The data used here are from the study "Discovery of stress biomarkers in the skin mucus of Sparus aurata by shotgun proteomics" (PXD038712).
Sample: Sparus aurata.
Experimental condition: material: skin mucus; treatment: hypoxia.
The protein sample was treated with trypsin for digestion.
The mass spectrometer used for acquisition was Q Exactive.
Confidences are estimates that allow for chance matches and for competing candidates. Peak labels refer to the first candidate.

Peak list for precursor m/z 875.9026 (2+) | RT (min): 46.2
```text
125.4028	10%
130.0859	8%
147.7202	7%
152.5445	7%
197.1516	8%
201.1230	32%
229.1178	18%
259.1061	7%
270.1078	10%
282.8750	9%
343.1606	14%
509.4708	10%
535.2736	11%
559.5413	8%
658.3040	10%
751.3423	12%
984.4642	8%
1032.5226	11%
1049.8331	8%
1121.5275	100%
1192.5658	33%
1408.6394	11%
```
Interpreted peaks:
m/z 535.2736: y5
m/z 751.3423: y7
m/z 1121.5275: y11
m/z 1192.5658: y12
m/z 1408.6394: y14
m/z 229.1178: b2
m/z 343.1606: b3
m/z 130.0859: y1-NH3
m/z 201.1230: a2
Possible peptides: {"DLNSEAPSSVSEATSEK": "highly likely, 90%"}
Modified residues: none; Chemical formula: C70H115N19O33; Intensity explained: 68%; Bond coverage: 6 of 16; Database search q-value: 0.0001; Species: Sparus aurata; Neutral mass: 1749.791 Da